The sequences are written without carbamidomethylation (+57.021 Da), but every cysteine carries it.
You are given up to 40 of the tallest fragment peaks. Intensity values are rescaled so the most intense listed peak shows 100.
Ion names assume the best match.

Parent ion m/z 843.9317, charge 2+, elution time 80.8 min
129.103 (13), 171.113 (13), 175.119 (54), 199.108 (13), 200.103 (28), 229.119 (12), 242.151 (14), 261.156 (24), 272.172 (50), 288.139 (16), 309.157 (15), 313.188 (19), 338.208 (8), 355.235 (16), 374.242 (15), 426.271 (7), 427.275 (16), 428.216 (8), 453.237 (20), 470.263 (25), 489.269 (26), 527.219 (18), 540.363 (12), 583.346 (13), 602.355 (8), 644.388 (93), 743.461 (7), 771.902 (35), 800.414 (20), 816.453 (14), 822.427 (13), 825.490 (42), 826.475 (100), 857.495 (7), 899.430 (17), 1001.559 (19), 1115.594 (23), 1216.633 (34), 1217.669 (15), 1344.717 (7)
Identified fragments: 175.119: y1, 272.172: y2, 644.388: y5, 743.461: y6, 857.495: y7, 1001.559: y9, 1115.594: y10, 1216.633: y11, 1344.717: y12, 771.902: y14^2, 428.216: int PTQT
Peptide: [Carbamyl]-TPTQTNGSNVPFKPR
Chance of being right: 99%
Chemical formula: C72H115N23O24 | Monoisotopic mass: 1685.8485 Da | Intensity explained: 37% | Protein's organism: Homo sapiens

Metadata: Sample from Homo sapiens. Experimental condition: strain: HEK293T; material: cells; method: Q Exactive, data-dependent MS/MS. Digestion: trypsin. The fragments were produced by HCD.